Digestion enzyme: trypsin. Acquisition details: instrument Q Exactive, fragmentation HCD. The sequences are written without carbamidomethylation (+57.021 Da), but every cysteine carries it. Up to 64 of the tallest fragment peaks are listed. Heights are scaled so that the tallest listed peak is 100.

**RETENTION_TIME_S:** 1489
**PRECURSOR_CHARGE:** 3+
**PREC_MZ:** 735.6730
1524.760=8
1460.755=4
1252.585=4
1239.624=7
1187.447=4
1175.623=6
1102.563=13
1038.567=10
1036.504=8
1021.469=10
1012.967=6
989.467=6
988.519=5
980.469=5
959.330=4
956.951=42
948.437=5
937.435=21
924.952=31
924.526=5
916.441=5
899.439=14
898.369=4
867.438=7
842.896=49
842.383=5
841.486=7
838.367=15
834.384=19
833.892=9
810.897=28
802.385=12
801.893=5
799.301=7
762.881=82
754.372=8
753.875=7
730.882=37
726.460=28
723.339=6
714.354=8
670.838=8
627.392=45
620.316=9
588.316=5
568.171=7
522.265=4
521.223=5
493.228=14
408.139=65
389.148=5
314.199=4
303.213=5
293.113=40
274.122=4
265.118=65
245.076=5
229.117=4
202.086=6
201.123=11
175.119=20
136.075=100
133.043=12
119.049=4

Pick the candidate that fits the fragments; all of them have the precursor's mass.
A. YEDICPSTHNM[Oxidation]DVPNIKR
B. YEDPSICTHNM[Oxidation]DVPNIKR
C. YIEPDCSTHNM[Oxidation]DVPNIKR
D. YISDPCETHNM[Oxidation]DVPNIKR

Answer: A
Compare the matched b and y ions: 21 for A, 16 for B, 13 for C and 12 for D.

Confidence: 0.99
Explained peaks: 175.119 [y1], 303.213 [y2], 627.392 [y5], 314.199 [y5²⁺], 726.460 [y6], 841.486 [y7], 988.519 [y8], 1102.563 [y9], 1239.624 [y10], 620.316 [y10²⁺], 670.838 [y11²⁺], 714.354 [y12²⁺], 1524.760 [y13], 762.881 [y13²⁺], 842.896 [y14²⁺], 899.439 [y15²⁺], 956.951 [y16²⁺], 1021.469 [y17²⁺], 293.113 [b2], 408.139 [b3], 521.223 [b4], 924.526 [y8-CH4SO], 1038.567 [y9-CH4SO], 1175.623 [y10-CH4SO], 588.316 [y10-CH4SO²⁺], 1460.755 [y13-CH4SO], 730.882 [y13-CH4SO²⁺], 753.875 [y13-H2O²⁺], 754.372 [y13-NH3²⁺], 810.897 [y14-CH4SO²⁺], 833.892 [y14-H2O²⁺], 834.384 [y14-NH3²⁺], 867.438 [y15-CH4SO²⁺], 924.952 [y16-CH4SO²⁺], 948.437 [y16-NH3²⁺], 989.467 [y17-CH4SO²⁺], 1012.967 [y17-NH3²⁺], 265.118 [a2], 493.228 [a4], 201.123 [internal DI-CO], 229.117 [internal DI], 245.076 [internal ED], 274.122 [internal IC], 389.148 [internal DIC], 133.043 [imm. C(cam)], 136.075 [imm. Y]
Likely also present: MSSEVVDSNPYSR, charge 2, m/z 735.83; its peaks: 522.265 [y4], 723.339 [y6], 838.367 [y7], 937.435 [y8], 1036.504 [y9], 1252.585 [y11]